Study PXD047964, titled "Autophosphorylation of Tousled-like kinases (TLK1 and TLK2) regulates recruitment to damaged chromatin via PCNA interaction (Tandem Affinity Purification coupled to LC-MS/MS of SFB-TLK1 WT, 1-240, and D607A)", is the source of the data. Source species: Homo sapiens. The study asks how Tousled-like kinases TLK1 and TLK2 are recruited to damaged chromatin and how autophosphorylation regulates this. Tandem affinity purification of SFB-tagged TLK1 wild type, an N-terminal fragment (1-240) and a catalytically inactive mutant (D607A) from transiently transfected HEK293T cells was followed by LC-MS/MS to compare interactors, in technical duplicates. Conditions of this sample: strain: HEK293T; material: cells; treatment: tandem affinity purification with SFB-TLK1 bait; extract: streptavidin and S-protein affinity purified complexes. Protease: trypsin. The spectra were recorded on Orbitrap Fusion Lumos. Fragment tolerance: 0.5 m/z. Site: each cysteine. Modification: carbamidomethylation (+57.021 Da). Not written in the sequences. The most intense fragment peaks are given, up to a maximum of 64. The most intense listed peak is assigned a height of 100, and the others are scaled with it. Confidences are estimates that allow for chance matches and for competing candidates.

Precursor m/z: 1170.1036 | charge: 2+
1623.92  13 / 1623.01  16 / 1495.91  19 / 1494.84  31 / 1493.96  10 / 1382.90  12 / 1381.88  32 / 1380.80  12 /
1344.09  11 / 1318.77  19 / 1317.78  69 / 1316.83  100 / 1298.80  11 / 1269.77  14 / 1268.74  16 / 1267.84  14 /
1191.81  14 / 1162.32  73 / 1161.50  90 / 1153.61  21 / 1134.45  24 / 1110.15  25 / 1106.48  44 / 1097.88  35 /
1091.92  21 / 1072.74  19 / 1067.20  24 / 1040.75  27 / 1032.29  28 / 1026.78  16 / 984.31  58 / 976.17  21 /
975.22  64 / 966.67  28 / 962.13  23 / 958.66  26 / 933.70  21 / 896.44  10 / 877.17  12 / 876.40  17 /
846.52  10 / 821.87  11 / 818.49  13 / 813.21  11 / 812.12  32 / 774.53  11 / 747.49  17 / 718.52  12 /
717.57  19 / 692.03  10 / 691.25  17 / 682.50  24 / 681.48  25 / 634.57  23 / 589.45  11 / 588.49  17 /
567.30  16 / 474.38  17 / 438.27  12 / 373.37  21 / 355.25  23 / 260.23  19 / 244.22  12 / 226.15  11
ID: KPFGHNQSQQDILQ(+0.98)ENTILK - toss-up, 60% or KPFGHNQSQQDILQEN(+0.98)TILK - long shot, 15% or KPFGHNQSQQ(+0.98)DILQENTILK - long shot, 15% or KPFGHNQSQ(+0.98)QDILQENTILK - long shot, 5%
The doubt is over which residue is modified.
Observed mass: 2338.193 Da
Ions assigned under the best match: 226.15 -> b2; 260.23 -> y2; 355.25 -> b3-H2O or y3-H2O; 373.37 -> y3 or b3; 474.38 -> y4; 567.30 -> b5; 588.49 -> y5; 681.48 -> b6; 717.57 -> y6; 747.49 -> b13²⁺; 812.12 -> b14²⁺; 846.52 -> y7; 896.44 -> b8; 975.22 -> y17-H2O²⁺ or b17-H2O²⁺; 984.31 -> y17²⁺ or b17²⁺; 1040.75 -> b18²⁺; 1072.74 -> y9; 1106.48 -> y19²⁺; 1134.45 -> b10-H2O; 1161.50 -> precursor-H2O²⁺; 1380.80 -> b12